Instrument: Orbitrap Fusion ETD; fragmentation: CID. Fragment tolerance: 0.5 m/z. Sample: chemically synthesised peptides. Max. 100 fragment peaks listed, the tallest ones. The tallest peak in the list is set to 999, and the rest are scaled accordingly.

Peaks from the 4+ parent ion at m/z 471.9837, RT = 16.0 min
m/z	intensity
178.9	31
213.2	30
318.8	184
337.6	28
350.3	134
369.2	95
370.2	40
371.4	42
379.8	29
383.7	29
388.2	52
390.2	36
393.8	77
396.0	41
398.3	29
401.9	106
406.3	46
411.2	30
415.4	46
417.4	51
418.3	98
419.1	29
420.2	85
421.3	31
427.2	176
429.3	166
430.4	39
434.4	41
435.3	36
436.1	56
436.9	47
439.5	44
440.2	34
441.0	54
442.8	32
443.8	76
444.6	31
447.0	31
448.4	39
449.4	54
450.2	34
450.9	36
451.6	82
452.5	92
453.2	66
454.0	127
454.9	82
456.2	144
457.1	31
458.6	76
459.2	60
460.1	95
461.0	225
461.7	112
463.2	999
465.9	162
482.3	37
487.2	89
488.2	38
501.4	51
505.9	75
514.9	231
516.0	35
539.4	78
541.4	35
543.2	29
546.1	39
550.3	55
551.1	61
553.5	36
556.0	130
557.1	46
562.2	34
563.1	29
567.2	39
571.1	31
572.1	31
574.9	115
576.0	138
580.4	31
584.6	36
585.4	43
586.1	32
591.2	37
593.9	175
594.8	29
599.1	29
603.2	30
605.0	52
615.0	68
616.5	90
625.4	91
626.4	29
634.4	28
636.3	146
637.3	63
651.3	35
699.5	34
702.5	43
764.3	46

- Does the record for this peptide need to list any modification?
  Yes, record oxidation on M11.

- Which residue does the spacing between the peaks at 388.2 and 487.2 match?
  The difference is 99.0, which corresponds to valine (V), residue mass 99.1.

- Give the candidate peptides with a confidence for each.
  LHHVPDSASGM[+15.9949]TPGLGHR (high)

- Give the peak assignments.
  318.8 y6²⁺, 350.3 b6²⁺, 369.2 y3, 388.2 b3, 429.3 b8²⁺, 487.2 b4, 488.2 b4 isotope, 514.9 y10²⁺, 574.9 b11²⁺, 593.9 y12²⁺, 616.5 b12-H2O²⁺, 625.4 b12²⁺, 636.3 y6, 637.3 y6 isotope

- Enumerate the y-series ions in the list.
  y3, y6, y10 and y12.